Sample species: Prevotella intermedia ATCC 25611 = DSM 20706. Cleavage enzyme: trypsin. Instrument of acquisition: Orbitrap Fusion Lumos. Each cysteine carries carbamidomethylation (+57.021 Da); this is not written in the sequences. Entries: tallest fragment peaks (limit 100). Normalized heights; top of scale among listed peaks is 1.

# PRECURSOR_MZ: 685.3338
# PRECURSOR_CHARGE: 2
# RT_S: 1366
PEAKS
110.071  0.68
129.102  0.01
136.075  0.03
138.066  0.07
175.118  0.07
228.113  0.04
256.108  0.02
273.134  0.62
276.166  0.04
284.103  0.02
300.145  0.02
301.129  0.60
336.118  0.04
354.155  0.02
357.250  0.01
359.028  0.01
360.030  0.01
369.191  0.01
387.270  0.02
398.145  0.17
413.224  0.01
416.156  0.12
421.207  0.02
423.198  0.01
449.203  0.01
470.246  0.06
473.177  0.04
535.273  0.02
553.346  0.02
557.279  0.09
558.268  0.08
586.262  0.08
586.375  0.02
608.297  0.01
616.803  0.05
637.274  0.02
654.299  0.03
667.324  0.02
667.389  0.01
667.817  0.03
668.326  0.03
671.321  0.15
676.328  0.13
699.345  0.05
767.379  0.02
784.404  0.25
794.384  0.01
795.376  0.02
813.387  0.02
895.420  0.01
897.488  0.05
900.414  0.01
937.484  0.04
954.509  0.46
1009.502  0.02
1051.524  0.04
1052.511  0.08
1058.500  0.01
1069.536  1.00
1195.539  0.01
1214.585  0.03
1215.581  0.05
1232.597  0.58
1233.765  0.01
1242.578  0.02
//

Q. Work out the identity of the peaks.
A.
y1	175.118
y2	276.166
y3	413.224
y4	470.246
y5	557.279
y6	671.321
y7	784.404
y8	897.488
y9	954.509
y10	1069.536
y10²⁺	535.273
y11	1232.597
y11²⁺	616.803
b2	301.129
b3	416.156
b4	473.177
b5	586.262
b6	699.345
b7	813.387
b8	900.414
b11	1195.539
y6-NH3	654.299
y7-NH3	767.379
y9-NH3	937.484
y10-H2O	1051.524
y10-NH3	1052.511
y11-H2O	1214.585
y11-NH3	1215.581
b3-H2O	398.145
b7-H2O	795.376
a2	273.134
a5	558.268
p-H2O²⁺	676.328
int YDG	336.118
int YDGL	449.203
immonium H	110.071
immonium Y	136.075

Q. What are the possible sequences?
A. HYDGLLNSGHTR
Estimated confidence: 0.99

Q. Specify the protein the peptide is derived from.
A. Protein translocase subunit SecY (secY, A0A0H5B617), residues 427 to 438.

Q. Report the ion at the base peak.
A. The ion y10 accounts for m/z 1069.536: the last 10 residues (DGLLNSGHTR), charge 1+.

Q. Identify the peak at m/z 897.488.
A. At m/z 897.488 the ion is y8, which denotes the last 8 residues (LLNSGHTR), charge 1+.

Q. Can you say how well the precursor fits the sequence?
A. From the calculated m/z, 685.3340, an error of -0.3 ppm follows.